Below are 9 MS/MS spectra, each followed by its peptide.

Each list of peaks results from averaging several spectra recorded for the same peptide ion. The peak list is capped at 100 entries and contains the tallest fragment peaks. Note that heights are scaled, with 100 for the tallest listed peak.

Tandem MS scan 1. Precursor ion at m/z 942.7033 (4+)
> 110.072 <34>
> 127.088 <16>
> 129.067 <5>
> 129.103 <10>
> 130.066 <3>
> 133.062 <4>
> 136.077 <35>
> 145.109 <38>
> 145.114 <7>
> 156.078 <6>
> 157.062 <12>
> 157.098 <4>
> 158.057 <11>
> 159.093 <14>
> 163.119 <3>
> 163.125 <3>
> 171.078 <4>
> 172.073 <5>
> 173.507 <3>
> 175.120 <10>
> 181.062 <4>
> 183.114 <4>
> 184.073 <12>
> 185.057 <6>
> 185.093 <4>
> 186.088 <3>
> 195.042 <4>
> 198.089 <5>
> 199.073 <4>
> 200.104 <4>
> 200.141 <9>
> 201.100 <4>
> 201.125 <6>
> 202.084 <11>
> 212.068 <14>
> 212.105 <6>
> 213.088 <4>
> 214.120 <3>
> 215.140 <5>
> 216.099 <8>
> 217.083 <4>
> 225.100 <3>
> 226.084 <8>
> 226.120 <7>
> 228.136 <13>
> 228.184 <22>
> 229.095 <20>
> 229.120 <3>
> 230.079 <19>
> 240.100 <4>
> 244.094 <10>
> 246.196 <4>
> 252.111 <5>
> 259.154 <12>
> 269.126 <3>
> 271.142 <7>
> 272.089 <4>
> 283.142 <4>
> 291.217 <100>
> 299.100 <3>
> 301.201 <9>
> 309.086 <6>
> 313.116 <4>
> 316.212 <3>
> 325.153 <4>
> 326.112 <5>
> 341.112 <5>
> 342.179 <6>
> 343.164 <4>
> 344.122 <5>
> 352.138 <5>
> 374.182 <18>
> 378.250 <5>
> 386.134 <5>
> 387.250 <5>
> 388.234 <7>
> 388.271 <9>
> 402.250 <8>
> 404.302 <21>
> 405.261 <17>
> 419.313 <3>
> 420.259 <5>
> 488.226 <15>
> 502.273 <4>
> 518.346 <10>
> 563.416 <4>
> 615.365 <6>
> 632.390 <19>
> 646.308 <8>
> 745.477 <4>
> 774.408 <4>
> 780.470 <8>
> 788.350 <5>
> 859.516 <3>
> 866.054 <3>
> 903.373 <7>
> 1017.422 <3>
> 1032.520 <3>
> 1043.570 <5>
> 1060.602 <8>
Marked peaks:
145.109 cleaved tag
159.093 W immonium
259.154 b1
291.217 y1
342.179 int(NNI)
344.122 int(NDN)
374.182 b2
404.302 y2
488.226 b3
502.273 int(NDK(+144.10))
518.346 y3
615.365 y4-17
632.390 y4
745.477 y5
780.470 y11^2
788.350 b5
859.516 y6
903.373 b6
1017.422 b7
1043.570 y8-17
1060.602 y8
Possible sequences:
1. (+144.10)-NDNWNDNWNDK(+144.10)C(+57.02)NDDNK(+144.10)ISNNINNLK(+144.10) (99%)
Intensity explained: 35%; Backbone bonds with an ion: 14 of 25

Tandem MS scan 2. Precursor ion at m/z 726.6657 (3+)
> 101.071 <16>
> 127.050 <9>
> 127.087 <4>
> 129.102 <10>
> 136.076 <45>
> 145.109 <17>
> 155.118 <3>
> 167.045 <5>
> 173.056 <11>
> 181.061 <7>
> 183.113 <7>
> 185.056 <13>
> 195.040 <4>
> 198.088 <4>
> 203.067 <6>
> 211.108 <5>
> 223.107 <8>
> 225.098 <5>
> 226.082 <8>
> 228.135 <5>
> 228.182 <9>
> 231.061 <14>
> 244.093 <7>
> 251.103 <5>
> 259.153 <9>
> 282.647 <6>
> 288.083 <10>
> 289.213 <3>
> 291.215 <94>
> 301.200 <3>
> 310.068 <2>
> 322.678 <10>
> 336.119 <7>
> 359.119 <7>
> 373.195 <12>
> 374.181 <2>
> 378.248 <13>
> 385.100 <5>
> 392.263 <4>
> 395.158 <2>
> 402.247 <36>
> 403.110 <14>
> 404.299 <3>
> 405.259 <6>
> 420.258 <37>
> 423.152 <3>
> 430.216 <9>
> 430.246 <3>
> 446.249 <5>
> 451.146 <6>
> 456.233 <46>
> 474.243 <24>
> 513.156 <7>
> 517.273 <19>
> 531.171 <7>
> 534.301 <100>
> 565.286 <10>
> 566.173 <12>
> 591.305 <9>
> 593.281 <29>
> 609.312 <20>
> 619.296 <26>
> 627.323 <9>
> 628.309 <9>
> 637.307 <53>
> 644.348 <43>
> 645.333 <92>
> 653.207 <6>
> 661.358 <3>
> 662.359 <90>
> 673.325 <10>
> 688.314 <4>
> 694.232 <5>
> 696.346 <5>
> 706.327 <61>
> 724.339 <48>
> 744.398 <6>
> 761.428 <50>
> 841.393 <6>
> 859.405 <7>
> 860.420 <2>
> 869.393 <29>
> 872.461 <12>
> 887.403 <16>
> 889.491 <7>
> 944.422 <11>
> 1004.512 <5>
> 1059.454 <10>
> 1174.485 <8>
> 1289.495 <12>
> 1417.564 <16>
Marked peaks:
101.071 Q immonium
136.076 Y immonium
145.109 cleaved tag
173.056 int(GD)
203.067 int(DD-28)
223.107 int(YS-28)
228.135 int(QV)
231.061 int(DD)
244.093 int(DQ)
251.103 int(YS)
259.153 b1
288.083 int(GDD)
291.215 y1
322.678 y4-18^2
336.119 int(YGD)
359.119 int(DDQ)
373.195 b2
402.247 y2-18
403.110 int(GDDD)
420.258 y2
423.152 int(SYGD)
446.249 a3
451.146 int(YGDD)
456.233 b3-18
474.243 b3
517.273 y3-17
534.301 y3
609.312 a4
619.296 b4-18
637.307 b4
644.348 y4-18
645.333 y4-17
662.359 y4
696.346 a5
706.327 b5-18
724.339 b5
744.398 y5-17
761.428 y5
859.405 a6
860.420 a6 M+1
869.393 b6-18
872.461 y6-17
887.403 b6
889.491 y6
944.422 b7
1004.512 y7
1059.454 b8
1174.485 b9
1289.495 b10
1417.564 b11
Possible sequences:
1. (+144.10)-NNTYSYGDDDQVQNEK(+144.10) (99%)
Intensity explained: 81%; Backbone bonds with an ion: 15 of 15

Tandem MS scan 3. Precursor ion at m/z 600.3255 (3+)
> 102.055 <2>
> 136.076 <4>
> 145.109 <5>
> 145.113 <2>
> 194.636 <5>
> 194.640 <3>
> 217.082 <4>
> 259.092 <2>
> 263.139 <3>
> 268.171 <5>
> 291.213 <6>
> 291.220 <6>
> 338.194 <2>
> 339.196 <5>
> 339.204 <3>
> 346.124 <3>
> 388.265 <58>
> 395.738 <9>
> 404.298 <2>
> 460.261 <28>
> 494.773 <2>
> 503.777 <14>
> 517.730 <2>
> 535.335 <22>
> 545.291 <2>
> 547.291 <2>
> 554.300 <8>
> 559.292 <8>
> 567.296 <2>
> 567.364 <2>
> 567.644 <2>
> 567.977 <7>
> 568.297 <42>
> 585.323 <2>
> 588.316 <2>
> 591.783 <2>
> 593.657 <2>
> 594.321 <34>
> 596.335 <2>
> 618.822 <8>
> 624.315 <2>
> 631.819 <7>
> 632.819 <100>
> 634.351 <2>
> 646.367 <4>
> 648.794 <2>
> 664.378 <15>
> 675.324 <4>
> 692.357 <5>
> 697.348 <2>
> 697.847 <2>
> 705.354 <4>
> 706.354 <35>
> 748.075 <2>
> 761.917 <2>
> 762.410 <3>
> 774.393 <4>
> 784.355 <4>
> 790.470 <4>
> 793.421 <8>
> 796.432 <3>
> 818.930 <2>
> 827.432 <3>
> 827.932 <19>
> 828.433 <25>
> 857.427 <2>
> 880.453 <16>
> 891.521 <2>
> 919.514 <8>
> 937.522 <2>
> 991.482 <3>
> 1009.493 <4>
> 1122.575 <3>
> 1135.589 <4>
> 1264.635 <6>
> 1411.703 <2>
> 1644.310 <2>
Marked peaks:
102.055 E immonium
145.109 cleaved tag
194.636 y2^2
217.082 int(ES)
259.092 int(EE)
268.171 y3^2
291.213 y1
339.196 b3^2
346.124 int(ESE)
388.265 y2
395.738 b4^2
460.261 b5^2
494.773 b6-18^2
503.777 b6^2
535.335 y3
559.292 b7-18^2
568.297 b7^2
594.321 prec-18^3
632.819 b8^2
646.367 y4-18
664.378 y4
697.348 b9-18^2
697.847 b9-18^2 M+1
706.354 b9^2
762.410 y10^2
790.470 b4
793.421 y5
880.453 y6
891.521 a5
919.514 b5
991.482 y7-18
1009.493 y7
1122.575 y8
1135.589 b7
1264.635 b8
1411.703 b9
Possible sequences:
1. (+144.10)-MK(+144.10)ELESEEFPK(+144.10) (99%)
Intensity explained: 74%; Backbone bonds with an ion: 9 of 10

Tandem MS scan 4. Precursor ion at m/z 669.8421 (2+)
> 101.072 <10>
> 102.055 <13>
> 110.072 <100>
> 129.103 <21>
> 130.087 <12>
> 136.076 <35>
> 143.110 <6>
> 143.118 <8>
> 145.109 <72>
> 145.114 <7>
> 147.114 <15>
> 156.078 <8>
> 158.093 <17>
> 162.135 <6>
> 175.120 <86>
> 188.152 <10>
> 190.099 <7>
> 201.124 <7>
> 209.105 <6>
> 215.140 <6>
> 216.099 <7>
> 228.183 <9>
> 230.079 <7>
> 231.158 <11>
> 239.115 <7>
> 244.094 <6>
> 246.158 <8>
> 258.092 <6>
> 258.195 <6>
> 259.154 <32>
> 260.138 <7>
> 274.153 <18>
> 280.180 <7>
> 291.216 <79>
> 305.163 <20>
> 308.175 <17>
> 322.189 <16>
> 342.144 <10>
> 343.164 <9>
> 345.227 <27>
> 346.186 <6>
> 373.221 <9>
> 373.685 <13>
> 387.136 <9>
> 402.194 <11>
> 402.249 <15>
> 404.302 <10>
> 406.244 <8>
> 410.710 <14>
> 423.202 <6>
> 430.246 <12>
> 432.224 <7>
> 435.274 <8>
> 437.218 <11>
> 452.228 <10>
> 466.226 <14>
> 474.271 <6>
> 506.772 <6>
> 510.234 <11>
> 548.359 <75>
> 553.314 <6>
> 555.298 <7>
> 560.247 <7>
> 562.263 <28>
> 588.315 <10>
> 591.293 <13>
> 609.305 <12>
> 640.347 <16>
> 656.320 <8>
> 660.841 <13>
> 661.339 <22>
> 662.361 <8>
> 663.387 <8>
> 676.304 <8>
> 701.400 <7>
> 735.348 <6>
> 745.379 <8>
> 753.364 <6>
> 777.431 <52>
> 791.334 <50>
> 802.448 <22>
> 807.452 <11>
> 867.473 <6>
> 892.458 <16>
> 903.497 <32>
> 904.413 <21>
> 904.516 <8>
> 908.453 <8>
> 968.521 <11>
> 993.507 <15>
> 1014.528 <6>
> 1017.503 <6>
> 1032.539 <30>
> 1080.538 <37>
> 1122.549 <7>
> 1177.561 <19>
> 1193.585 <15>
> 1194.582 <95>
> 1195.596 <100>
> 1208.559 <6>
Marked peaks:
145.109 cleaved tag
158.093 y1-17
175.120 y1
231.158 a1
259.154 b1
305.163 y2-17
322.189 y2
343.164 int(NDL)
346.186 b2
435.274 y3
548.359 y4
562.263 b4
660.841 prec-18^2
661.339 prec-17^2
663.387 y5
676.304 b5
777.431 y6
791.334 b6
892.458 y7
904.413 b7
993.507 y8
1017.503 b8
1080.538 y9
Possible sequences:
1. (+144.10)-NSTDNDLIFR (99%)
Intensity explained: 35%; Backbone bonds with an ion: 9 of 9

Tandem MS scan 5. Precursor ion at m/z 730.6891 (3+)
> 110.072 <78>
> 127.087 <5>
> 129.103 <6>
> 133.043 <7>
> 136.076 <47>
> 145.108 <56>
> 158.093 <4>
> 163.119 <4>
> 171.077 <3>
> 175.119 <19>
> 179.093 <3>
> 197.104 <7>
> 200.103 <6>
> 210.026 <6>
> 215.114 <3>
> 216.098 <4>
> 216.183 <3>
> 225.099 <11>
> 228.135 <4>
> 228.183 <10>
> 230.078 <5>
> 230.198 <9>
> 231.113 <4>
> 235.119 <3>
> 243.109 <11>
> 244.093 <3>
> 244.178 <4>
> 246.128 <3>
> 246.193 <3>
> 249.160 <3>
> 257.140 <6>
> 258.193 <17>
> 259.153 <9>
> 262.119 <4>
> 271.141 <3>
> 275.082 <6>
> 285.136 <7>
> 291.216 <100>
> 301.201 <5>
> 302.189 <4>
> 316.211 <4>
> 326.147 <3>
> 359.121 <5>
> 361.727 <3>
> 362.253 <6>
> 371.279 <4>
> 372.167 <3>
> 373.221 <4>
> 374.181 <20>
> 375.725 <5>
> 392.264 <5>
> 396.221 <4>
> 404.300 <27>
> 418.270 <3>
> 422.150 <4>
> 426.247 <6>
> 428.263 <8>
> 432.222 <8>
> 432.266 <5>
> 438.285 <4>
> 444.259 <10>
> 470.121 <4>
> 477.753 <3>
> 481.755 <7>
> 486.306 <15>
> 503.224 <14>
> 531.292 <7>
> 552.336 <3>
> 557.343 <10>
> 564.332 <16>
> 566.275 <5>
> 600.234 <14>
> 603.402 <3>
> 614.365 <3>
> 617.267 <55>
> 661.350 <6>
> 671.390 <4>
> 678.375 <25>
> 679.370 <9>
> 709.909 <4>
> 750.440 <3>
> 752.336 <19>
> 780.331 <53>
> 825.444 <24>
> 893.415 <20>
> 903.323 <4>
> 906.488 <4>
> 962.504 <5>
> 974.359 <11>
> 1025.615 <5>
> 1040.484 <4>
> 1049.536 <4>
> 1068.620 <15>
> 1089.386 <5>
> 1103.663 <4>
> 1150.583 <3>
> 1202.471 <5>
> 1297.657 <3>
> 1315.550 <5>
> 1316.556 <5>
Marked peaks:
110.072 H immonium
133.043 C(cam) immonium
136.076 Y immonium
145.108 cleaved tag
197.104 int(SH-28)
216.098 int(EN-28)
225.099 int(SH)
244.093 int(EN)
257.140 int(HF-28)
259.153 b1
262.119 int(FN)
275.082 int(NC(+57.02))
285.136 int(HF)
291.216 y1
326.147 int(TSH)
359.121 int(DEN)
372.167 int(SHF)
374.181 b2
404.300 y2
422.150 int(FNC(+57.02))
481.755 y6^2
503.224 b3
564.332 y3
617.267 b4
661.350 y4-17
678.375 y4
679.370 y4 M+1
752.336 a5
780.331 b5
825.444 y5
893.415 b6
962.504 y6
1040.484 b7
1049.536 y7
1150.583 y8
1297.657 y9
Possible sequences:
1. (+144.10)-NDENYIFTSHFNC(+57.02)IK(+144.10) (99%)
Intensity explained: 65%; Backbone bonds with an ion: 14 of 14

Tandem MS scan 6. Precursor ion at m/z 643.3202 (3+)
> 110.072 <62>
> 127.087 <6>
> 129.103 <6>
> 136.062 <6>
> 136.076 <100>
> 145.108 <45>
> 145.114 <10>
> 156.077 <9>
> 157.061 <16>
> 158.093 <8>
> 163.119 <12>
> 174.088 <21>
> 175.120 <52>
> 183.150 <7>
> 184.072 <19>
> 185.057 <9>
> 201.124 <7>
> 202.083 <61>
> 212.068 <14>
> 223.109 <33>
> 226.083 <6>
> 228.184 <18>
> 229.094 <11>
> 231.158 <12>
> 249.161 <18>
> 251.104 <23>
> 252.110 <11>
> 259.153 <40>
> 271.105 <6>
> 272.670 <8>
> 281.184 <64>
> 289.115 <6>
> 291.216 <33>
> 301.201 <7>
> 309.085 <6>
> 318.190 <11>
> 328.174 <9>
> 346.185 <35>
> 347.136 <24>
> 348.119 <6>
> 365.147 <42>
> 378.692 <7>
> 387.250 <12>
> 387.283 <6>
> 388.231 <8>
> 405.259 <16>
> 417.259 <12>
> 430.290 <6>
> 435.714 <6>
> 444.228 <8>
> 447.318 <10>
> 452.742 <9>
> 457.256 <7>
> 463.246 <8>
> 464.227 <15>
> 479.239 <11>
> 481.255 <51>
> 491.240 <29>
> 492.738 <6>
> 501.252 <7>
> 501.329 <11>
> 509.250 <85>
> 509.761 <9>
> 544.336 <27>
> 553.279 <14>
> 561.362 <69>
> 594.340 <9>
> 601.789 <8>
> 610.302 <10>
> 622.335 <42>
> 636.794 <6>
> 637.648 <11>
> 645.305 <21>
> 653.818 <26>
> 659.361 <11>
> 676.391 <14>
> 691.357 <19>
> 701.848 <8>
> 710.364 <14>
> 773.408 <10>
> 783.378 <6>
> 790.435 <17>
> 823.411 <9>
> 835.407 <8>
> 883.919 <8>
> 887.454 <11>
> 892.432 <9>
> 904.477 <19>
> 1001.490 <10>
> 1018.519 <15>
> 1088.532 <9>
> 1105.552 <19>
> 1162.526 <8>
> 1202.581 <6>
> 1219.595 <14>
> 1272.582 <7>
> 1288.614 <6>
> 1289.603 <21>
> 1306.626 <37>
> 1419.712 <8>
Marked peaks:
136.076 Y immonium
145.108 cleaved tag
158.093 y1-17
174.088 int(SN-28)
175.120 y1
184.072 int(SN-18)
201.124 int(IS)
202.083 int(SN)
223.109 int(SY-28)
229.094 int(NN)
231.158 a1
251.104 int(SY)
259.153 b1
271.105 int(SNS-18)
272.670 y3-17^2
281.184 y3^2
289.115 int(SNS)
318.190 a2
328.174 b2-18
346.185 b2
387.250 int(NK(+144.10))
430.290 y2-17
444.228 y6-17^2
447.318 y2
452.742 y6^2
481.255 a3
491.240 b3-18
501.252 y7-17^2
509.250 b3
509.761 y7^2
544.336 y3-17
553.279 y8^2
561.362 y3
594.340 a4
601.789 y9-17^2
610.302 y9^2
622.335 b4
637.648 prec-17^3
645.305 y10-17^2
653.818 y10^2
659.361 y4-17
676.391 y4
691.357 b5-18
701.848 y11-17^2
710.364 y11^2
773.408 y5-17
783.378 y12-17^2
790.435 y5
823.411 b6
835.407 y13^2
887.454 y6-17
892.432 b7-18
904.477 y6
1001.490 y7-17
1018.519 y7
1088.532 y8-17
1105.552 y8
1219.595 y9
1288.614 y10-18
1289.603 y10-17
1306.626 y10
1419.712 y11
Possible sequences:
1. (+144.10)-NSYISNSNNNDNK(+144.10)R (99%)
Intensity explained: 73%; Backbone bonds with an ion: 13 of 13

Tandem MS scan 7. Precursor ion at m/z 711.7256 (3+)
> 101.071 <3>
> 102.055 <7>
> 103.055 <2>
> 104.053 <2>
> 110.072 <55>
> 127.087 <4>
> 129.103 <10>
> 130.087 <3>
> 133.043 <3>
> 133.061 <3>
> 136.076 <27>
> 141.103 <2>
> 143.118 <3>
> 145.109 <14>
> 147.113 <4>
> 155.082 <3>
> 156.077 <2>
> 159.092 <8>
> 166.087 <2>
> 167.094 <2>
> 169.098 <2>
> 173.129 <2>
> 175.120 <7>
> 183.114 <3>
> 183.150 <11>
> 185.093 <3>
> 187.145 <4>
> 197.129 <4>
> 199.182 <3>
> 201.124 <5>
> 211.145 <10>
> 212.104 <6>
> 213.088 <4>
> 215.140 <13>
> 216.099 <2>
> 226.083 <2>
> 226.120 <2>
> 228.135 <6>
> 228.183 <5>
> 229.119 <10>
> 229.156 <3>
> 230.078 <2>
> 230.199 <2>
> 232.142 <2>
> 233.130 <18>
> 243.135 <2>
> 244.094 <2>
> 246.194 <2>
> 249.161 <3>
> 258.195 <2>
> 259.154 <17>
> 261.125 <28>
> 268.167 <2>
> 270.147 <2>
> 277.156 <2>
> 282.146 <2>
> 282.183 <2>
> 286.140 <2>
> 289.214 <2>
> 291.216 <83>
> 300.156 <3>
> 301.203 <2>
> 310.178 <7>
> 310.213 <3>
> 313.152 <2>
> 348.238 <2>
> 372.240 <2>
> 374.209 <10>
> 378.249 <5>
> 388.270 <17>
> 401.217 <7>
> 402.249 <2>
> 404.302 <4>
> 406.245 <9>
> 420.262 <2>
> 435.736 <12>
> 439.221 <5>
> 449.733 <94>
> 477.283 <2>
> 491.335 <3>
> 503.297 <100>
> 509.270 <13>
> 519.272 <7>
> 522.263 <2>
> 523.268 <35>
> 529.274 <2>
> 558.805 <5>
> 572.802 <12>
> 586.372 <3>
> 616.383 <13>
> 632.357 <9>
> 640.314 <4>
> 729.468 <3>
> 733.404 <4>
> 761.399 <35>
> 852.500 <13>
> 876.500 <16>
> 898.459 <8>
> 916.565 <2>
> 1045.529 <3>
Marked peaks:
102.055 E immonium
110.072 H immonium
136.076 Y immonium
145.109 cleaved tag
183.150 int(LP-28)
185.093 int(PD-28)
211.145 int(LP)
213.088 int(PD)
215.140 int(LE-28)
233.130 int(PY-28)
243.135 int(LE)
249.161 int(YL-28)
259.154 b1
261.125 int(PY)
277.156 int(YL)
291.216 y1
310.213 int(VLP)
374.209 int(PYL)
406.245 y2
449.733 b6^2
503.297 y3
519.272 b3
523.268 b7^2
572.802 b8^2
616.383 y4
632.357 b4
640.314 int(PYLEH)
733.404 a5
761.399 b5
876.500 y6
898.459 b6
1045.529 b7
Possible sequences:
1. (+144.10)-NPYLEHFVLPYIPDK(+144.10) (99%)
Intensity explained: 71%; Backbone bonds with an ion: 12 of 14

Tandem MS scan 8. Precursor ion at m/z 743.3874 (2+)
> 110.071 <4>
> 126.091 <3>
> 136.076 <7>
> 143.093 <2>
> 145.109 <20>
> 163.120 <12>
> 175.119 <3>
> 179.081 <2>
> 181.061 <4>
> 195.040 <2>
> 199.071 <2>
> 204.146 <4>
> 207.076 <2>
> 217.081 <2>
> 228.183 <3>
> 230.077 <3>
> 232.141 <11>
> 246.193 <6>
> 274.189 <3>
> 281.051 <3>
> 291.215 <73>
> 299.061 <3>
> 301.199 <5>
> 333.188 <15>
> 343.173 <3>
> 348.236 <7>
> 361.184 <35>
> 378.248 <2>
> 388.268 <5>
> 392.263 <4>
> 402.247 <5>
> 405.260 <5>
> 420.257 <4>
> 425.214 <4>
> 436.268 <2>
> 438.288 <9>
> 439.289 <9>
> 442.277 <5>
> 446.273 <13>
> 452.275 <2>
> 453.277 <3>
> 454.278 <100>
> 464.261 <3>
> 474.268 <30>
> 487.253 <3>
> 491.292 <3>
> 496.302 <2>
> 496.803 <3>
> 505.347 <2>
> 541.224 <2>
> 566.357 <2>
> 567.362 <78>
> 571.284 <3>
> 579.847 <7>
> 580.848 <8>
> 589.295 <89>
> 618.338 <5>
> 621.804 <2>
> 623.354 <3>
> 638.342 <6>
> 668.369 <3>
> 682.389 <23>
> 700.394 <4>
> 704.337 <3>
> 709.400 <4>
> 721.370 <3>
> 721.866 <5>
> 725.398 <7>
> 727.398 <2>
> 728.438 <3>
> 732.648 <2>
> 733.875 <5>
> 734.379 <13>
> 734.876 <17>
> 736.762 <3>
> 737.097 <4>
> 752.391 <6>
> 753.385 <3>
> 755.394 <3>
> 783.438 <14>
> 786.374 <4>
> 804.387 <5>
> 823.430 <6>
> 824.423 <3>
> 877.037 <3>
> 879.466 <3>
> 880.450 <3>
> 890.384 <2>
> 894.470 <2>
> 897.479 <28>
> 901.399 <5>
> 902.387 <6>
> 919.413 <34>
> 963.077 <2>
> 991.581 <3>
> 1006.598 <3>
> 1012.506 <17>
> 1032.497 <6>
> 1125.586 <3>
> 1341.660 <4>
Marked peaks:
136.076 Y immonium
145.109 cleaved tag
199.071 int(TD-18)
204.146 a1
217.081 int(TD)
230.077 int(DN)
232.141 b1
274.189 y1-17
291.215 y1
333.188 a2
343.173 b2-18
361.184 b2
436.268 y2-18
446.273 a3
454.278 y2
474.268 b3
567.362 y3
571.284 b4-18
589.295 b4
682.389 y4
734.379 prec-18^2
734.876 prec-17^2
783.438 y5
786.374 b6-18
804.387 b6
879.466 y6-18
880.450 y6-17
897.479 y6
901.399 b7-18
902.387 b7-17
919.413 b7
1012.506 y7
1032.497 b8
1125.586 y8
Possible sequences:
1. (+144.10)-SEIDNTDIYK(+144.10) (99%)
Intensity explained: 72%; Backbone bonds with an ion: 9 of 9

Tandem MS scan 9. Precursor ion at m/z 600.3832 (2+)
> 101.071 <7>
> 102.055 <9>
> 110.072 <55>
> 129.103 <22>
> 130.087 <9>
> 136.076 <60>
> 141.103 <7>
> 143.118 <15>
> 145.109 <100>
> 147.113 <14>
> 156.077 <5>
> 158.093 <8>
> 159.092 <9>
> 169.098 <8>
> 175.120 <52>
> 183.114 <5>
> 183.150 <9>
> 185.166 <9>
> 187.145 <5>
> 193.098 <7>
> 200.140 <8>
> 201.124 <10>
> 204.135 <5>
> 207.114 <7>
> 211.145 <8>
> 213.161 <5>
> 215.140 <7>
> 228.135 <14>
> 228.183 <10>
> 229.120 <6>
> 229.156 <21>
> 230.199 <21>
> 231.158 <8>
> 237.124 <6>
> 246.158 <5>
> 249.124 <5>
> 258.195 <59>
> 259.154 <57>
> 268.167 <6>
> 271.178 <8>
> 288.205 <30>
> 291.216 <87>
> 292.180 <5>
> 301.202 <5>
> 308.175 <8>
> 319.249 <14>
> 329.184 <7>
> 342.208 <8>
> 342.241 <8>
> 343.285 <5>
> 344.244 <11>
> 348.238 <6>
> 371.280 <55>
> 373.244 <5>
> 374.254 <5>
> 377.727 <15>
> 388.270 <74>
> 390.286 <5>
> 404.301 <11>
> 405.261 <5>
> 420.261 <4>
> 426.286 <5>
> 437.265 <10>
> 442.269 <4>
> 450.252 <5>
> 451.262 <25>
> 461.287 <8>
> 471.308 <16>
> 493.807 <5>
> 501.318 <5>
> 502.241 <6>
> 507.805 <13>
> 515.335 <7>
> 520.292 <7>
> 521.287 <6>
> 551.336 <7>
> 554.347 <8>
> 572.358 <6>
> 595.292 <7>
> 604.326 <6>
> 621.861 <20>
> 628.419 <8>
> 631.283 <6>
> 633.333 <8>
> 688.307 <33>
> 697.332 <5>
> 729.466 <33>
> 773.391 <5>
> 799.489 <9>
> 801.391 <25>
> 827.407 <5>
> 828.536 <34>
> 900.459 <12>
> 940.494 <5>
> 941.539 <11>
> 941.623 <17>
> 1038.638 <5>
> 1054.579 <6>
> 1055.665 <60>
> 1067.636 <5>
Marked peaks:
145.109 cleaved tag
158.093 y1-17
175.120 y1
231.158 a1
259.154 b1
271.178 y2-17
288.205 y2
329.184 int(TIN)
344.244 a2
442.269 int(TINL)
471.308 b3
515.335 y4
554.347 b4-18
572.358 b4
628.419 y5
729.466 y6
799.489 b6
828.536 y7
941.623 y8
Possible sequences:
1. (+144.10)-NIVTINLIR (99%)
Intensity explained: 28%; Backbone bonds with an ion: 8 of 8

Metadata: Species of origin: Plasmodium falciparum. Fragmented using HCD.